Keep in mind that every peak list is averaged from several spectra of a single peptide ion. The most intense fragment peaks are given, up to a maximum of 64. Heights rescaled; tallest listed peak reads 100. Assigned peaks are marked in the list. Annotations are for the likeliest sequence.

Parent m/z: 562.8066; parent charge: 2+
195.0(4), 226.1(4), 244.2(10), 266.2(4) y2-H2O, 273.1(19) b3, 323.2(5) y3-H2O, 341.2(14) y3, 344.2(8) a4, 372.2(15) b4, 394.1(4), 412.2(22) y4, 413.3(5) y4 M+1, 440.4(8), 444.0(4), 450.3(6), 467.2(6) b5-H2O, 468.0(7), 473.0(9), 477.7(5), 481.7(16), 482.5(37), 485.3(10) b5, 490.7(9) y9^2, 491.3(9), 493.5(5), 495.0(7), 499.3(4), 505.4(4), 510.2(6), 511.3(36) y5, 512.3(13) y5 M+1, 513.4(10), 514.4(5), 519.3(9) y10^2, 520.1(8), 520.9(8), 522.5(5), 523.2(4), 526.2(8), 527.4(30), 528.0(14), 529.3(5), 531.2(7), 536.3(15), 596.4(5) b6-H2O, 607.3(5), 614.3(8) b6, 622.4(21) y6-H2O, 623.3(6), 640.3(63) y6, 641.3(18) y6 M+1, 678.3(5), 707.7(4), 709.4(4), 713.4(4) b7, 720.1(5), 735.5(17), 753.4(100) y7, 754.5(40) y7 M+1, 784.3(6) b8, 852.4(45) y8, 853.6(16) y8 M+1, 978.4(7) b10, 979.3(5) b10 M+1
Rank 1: SGQVLEVAGHK
How sure: near certain
Molecular formula: C48H81N15O16
Theoretical neutral mass: 1123.5986 Da
Explained intensity: 62%
Backbone bonds with an ion: 9 of 10
From protein: V-type proton ATPase subunit B (vma2, P31411)
Organism: Schizosaccharomyces pombe

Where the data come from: Species of origin: Schizosaccharomyces pombe. Fragmentation = CID. Fragment m/z values are accurate only to about 0.5.